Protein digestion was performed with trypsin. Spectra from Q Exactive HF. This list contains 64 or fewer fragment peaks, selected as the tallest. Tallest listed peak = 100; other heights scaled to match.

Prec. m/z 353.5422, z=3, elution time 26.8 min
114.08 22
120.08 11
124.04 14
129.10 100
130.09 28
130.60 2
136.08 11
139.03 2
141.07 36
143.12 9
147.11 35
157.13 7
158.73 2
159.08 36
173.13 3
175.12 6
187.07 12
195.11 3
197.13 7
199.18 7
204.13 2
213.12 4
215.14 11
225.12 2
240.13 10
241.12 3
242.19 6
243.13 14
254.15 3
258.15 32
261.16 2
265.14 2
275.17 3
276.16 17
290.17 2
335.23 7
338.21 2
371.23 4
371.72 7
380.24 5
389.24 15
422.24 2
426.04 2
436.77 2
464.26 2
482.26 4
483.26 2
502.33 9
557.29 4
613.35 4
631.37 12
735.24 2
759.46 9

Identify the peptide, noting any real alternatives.
GELKELLEK 99%

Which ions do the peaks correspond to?
y1 (147.11) | y2 (276.16) | y3 (389.24) | y4 (502.33) | y5 (631.37) | y6 (759.46) | y6++ (380.24) | b2 (187.07) | b5 (557.29) | y1-H2O (129.10) | y1-NH3 (130.09) | y2-H2O (258.15) | y3-H2O (371.23) | y5-H2O (613.35) | y6-NH3++ (371.72) | a2 (159.08) | EL-CO internal (215.14) | EL-H2O internal (225.12) | LK internal (242.19) | EL internal (243.13)

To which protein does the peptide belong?
Filaggrin-2 (FLG2, Q5D862, Homo sapiens), residues 31 to 39.

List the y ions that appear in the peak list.
y1, y2, y3, y4, y5 and y6.

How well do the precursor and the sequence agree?
The calculated m/z comes out at 353.5413, for an error of +2.7 ppm.

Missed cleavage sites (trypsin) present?
The count is 1, after K4.